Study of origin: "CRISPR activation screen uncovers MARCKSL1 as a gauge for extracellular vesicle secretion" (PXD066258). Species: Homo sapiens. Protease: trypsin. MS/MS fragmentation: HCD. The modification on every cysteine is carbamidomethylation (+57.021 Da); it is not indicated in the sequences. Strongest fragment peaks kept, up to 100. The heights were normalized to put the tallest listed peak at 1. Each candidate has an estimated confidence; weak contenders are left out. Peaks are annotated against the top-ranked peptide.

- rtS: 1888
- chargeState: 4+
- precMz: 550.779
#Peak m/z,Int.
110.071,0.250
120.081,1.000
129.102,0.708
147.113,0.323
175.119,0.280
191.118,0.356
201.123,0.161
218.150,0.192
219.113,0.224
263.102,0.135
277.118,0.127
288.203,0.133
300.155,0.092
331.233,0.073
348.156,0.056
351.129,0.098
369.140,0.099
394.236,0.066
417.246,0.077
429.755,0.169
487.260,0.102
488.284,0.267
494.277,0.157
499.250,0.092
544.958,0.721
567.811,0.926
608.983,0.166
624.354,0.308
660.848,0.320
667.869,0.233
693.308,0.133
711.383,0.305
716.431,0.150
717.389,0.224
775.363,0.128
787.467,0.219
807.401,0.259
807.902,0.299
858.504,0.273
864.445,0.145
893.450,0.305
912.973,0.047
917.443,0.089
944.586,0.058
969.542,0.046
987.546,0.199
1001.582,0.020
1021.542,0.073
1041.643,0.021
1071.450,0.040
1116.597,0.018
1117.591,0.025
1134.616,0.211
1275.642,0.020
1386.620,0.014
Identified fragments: y1 (175.119) | y2 (288.203) | y3 (417.246) | y4 (488.284) | y10 (1134.616) | y10(2+) (567.811) | b13(2+) (693.308) | y9-18 (1001.582) | y10-18 (1116.597) | y10-17 (1117.591) | imm. H (110.071) | imm. F (120.081)
Hits:
1. NSLKEANHDGDFGITLAELR: 90%
Modifications: none
Elemental formula: C94H150N28O33
Explained intensity: 30%
Bond coverage: 6 of 19
Protein: Plasma membrane calcium-transporting ATPase 1 (ATP2B1, P20020)
Position in protein: 16-35
Species: Homo sapiens
Observed mass: 2199.087 Da